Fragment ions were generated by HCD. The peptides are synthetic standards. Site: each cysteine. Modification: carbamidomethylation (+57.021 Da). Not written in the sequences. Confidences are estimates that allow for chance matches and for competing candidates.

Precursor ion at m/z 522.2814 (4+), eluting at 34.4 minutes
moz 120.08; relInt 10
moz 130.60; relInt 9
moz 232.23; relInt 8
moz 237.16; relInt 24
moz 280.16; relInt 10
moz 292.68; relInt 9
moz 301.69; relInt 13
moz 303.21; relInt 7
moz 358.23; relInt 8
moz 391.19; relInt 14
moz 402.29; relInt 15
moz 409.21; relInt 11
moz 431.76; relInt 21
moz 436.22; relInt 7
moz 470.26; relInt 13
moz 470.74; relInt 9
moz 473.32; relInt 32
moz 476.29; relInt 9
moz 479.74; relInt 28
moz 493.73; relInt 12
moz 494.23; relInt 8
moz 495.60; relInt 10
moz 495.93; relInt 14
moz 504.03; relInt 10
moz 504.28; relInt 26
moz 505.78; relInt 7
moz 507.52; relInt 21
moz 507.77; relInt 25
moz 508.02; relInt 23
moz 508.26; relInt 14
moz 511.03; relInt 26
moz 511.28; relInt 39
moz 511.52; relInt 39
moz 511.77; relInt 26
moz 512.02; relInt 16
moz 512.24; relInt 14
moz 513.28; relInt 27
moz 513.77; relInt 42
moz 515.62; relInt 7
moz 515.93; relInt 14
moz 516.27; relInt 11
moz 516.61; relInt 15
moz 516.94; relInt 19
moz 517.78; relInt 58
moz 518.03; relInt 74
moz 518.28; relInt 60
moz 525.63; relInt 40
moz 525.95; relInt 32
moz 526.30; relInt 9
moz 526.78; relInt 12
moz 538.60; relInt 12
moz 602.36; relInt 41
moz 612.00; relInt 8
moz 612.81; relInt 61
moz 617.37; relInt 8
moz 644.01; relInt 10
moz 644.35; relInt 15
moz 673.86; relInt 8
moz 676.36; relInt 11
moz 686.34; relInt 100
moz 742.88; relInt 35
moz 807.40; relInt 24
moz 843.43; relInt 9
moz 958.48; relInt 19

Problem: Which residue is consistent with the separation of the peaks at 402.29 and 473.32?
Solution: The difference is 71.03, which corresponds to alanine (A), residue mass 71.04.

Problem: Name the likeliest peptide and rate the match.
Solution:
- RPEELGRVDGDFLEAVKR - 99%

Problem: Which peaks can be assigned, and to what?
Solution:
303.21 → y2
402.29 → y3
473.32 → y4
237.16 → y4++
602.36 → y5
301.69 → y5++
358.23 → y6++
431.76 → y7++
517.78 → y9++
525.63 → y14+++
644.01 → y17+++
512.24 → b4
526.78 → b9++
612.81 → b11++
686.34 → b12++
742.88 → b13++
807.40 → b14++
538.60 → b14+++
292.68 → y5-H2O++
494.23 → b4-H2O
518.03 → precursor-NH3++++
120.08 → imm. F
518.28 → precursor-NH3++++ M+1
644.35 → y17+++ M+1